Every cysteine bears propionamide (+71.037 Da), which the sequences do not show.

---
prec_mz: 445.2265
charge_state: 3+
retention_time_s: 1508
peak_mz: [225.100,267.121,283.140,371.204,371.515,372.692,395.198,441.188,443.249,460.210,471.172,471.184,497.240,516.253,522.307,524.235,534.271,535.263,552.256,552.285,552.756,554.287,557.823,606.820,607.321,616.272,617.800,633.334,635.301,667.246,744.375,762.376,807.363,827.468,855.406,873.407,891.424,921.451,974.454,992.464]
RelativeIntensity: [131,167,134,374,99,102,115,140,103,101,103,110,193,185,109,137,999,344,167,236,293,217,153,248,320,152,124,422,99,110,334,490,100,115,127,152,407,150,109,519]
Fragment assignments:
y4	534.271
y8	992.464
y6	762.376
y5	633.334
y7	891.424
y3	371.204
y4-H2O	516.253
y9-H2O++	552.256
y7-H2O	873.407
y10++	617.800
y8-H2O	974.454
b4	443.249
Shortlist:
1. VLETEEVYSHK, very strong
Modifications: none | Calculated monoisotopic mass: 1332.6561 Da | Error: +1.1 ppm | Intensity explained: 47% | Bond coverage: 7 of 10 | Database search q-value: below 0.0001 | Species: Homo sapiens | Observed mass: 1332.658 Da | Order taken from the database: L2-E3, S9-K11

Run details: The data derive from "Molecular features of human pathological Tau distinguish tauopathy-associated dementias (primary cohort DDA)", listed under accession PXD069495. The sample was obtained from Homo sapiens. Experimental condition: material: cerebral cortex; clinical group: chronic traumatic encephalopathy; extract: sarkosyl-insoluble fraction. The digesting enzyme was trypsin. The measurements were made on timsTOF Pro.